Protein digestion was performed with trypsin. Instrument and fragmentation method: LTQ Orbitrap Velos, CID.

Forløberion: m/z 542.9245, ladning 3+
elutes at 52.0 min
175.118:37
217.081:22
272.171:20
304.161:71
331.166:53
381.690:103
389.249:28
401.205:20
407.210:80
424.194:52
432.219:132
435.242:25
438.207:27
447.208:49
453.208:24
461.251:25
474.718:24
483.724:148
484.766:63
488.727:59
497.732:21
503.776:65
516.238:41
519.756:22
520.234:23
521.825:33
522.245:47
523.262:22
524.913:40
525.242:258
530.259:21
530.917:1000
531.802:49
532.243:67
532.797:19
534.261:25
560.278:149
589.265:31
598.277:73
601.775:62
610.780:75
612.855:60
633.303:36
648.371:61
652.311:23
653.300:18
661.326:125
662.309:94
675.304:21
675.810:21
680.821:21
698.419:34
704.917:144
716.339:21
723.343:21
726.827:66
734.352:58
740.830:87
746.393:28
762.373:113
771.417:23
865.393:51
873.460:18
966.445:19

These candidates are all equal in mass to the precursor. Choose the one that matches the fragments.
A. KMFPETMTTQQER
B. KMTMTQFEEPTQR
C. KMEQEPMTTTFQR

Answer: A

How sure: 99%
Annotation: y1 = 175.118; y2 = 304.161; y5^2 = 331.166; y6^2 = 381.690; b3 = 407.210; b7-18^2 = 424.194; y3 = 432.219; y7-18^2 = 438.207; y7^2 = 447.208; b8-18^2 = 474.718; b8^2 = 483.724; y8-18^2 = 488.727; y8^2 = 497.732; b9-18^2 = 525.242; y4 = 560.278; b10^2 = 598.277; y10-18^2 = 601.775; y10^2 = 610.780; b5 = 633.303; b11-18^2 = 653.300; y5 = 661.326; b11^2 = 662.309; y11-18^2 = 675.304; y11-18^2 M+1 = 675.810; b6-18 = 716.339; b12^2 = 726.827; b6 = 734.352; y12-18^2 = 740.830; y6 = 762.373; b7 = 865.393; b8 = 966.445